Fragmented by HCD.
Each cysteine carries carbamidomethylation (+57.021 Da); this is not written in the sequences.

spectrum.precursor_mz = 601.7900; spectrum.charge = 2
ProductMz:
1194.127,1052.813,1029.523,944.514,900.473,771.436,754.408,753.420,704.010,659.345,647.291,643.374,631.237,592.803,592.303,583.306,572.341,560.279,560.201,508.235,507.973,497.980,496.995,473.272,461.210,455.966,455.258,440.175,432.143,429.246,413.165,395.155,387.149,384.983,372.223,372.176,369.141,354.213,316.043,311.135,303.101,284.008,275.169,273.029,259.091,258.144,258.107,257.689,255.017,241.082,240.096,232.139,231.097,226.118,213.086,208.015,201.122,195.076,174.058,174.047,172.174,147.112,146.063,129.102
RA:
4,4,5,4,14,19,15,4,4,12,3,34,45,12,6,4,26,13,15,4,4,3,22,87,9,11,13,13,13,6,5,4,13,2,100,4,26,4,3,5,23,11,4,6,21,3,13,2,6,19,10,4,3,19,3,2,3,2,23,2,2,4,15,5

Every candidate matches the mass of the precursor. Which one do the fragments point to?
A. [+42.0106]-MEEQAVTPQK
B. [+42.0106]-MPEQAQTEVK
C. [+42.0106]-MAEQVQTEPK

Pick A, [+42.0106]-MEEQAVTPQK. Matching b and y ions: 14 for A, 3 for B and 3 for C.

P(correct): 0.99
Labelled peaks: 129.102 y1-H2O, 146.063 a1, 147.112 y1, 174.058 b1, 201.122 internal VT, 226.118 internal PQ, 231.097 internal EE-CO, 240.096 internal EQ-H2O, 241.082 internal EE-H2O, 258.107 internal EQ, 258.144 y2-NH3, 259.091 internal EE, 275.169 y2, 303.101 b2, 354.213 y3-H2O, 369.141 internal EEQ-H2O, 372.223 y3, 387.149 internal EEQ, 432.143 b3, 455.258 y4-H2O, 473.272 y4, 560.201 b4, 572.341 y5, 631.237 b5, 643.374 y6, 753.420 y7-H2O, 754.408 y7-NH3, 771.436 y7, 900.473 y8, 1029.523 y9